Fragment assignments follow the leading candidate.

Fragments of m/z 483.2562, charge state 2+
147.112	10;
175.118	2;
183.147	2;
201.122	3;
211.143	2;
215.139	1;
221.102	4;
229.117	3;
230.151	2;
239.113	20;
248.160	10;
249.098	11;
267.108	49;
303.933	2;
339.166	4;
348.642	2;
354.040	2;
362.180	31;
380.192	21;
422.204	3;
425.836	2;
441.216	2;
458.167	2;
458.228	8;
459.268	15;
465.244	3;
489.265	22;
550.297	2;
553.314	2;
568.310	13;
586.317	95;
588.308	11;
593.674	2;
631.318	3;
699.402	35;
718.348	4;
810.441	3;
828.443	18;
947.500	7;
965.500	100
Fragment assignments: no assignments
Matches: unassigned
Measured neutral mass: 964.498 Da

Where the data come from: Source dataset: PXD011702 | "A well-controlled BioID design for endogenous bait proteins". Taxonomy: Homo sapiens. Conditions of this sample: strain: HCT116; material: cells; treatment: doxorubicin and biotin; dose: doxorubicin 1 µM; biotin 50 µM; time: 24 h; medium: McCoy's 5A with dialyzed FBS; extract: streptavidin enrichment of biotinylated proteins. Digestion: trypsin. For these measurements the instrument was Q Exactive. Fragment peaks have been charge-reduced to 1+ wherever their charge could be determined.